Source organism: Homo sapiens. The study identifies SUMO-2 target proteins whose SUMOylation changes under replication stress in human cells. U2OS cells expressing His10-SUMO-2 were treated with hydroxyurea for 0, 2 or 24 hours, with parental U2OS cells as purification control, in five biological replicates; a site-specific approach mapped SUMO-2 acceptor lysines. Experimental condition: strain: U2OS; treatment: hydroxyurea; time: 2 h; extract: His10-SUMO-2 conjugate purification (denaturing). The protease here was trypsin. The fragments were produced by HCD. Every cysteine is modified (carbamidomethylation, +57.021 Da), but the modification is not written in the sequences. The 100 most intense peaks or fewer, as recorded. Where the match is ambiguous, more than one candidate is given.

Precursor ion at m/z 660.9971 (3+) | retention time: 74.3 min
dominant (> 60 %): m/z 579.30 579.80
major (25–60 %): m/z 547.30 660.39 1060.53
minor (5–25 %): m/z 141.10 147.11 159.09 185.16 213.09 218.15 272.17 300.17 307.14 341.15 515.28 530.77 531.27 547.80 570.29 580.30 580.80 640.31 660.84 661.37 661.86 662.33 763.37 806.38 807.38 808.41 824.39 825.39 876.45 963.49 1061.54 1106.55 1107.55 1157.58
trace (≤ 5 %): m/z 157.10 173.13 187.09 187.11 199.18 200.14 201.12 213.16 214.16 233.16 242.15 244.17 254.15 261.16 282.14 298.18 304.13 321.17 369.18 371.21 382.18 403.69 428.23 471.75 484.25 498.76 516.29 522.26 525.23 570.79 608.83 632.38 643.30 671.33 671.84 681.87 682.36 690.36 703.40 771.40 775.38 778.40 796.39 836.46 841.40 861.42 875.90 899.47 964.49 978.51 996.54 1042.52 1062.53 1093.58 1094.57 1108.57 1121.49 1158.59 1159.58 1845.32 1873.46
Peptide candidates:
1. LWAGPDPSPPSLTM(+15.99)PAEAK | 99%
Elemental formula: C89H137N21O28S
Precursor mass error: +1.6 ppm
Protein: Zinc finger protein 462 (ZNF462, Q96JM2)
Precursor neutral mass: 1979.969 Da
Residues whose order the peaks leave open: L1-W2, P5-D6, P7-S8, T13-M14, P15-E17
Ion assignments:
* 147.11 = y1 +K
* 218.15 = y2 +A
* 515.28 = y5 +PAE
* 763.37 = y7 +TM(+15.99)
* 382.18 = y7^2+
* 876.45 = y8 +L
* 963.49 = y9 +S
* 1060.53 = y10 +P
* 530.77 = y10^2+
* 1157.58 = y11 +P
* 579.30 = y11^2+
* 671.33 = y13^2+ +PS
* 841.40 = y17^2+
* 300.17 = b2 +LW
* 371.21 = b3 +A
* 428.23 = b4 +G
* 640.31 = b6 +PD
* 824.39 = b8 +PS
* 200.14 = y2-H2O
* 201.12 = y2-NH3
* 996.54 = y10-CH4SO
* 1042.52 = y10-H2O
* 522.26 = y10-NH3^2+
* 547.30 = y11-CH4SO^2+
* 570.29 = y11-H2O^2+
* 806.38 = b8-H2O
* 272.17 = a2
* 213.09 = int. PD
* 282.14 = int. PSP
* 298.18 = int. PSL
* 341.15 = int. AGPD
* 159.09 = W immonium
* 516.29 = y5 iso1
* 531.27 = y10^2+ iso1
* 547.80 = y11-CH4SO^2+ iso1
* 570.79 = y11-H2O^2+ iso1
* 579.80 = y11^2+ iso1
* 580.30 = y11^2+ iso2
* 580.80 = y11^2+ iso3
* 807.38 = b8-H2O iso1
* 825.39 = b8 iso1
* 964.49 = y9 iso1
* 1061.54 = y10 iso1
* 1062.53 = y10 iso2
* 1158.59 = y11 iso1